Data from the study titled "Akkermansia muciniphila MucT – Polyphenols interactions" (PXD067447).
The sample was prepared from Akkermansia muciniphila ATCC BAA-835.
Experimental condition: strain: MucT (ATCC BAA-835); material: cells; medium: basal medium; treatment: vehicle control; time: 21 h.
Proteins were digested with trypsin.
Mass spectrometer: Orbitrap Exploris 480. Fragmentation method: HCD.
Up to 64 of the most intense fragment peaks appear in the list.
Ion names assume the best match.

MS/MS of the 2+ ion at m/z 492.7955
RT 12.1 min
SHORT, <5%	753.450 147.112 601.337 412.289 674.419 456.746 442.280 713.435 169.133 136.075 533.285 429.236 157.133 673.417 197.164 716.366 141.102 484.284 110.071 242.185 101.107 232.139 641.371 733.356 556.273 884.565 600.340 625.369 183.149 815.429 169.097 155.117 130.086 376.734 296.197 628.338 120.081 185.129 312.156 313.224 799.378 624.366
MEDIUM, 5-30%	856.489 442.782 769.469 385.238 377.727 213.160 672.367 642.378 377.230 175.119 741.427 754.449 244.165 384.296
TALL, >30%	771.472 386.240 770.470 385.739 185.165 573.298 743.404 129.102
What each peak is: y1 +R (175.119), y5 (573.298), y6 +V (672.367), y7 +A (743.404), y8 +L (856.489), b2 +KL (242.185), b3 +A (313.224), b4 +V (412.289), y5-17 (556.273), b3-17 (296.197), a1 (101.107), a4 (384.296), p-17^2 (484.284)
Sequence: KLAVPTAER [99%]
Theoretical neutral mass: 983.5764 Da; Error: +0.1 ppm; Bond coverage: 5 of 8; Source protein: Carbamoyl phosphate synthase large chain (carB, B2URJ1); Protein positions: 427-435; Organism: Akkermansia muciniphila; Neutral mass: 983.576 Da; Order not fixed by the main ion series: P5-E8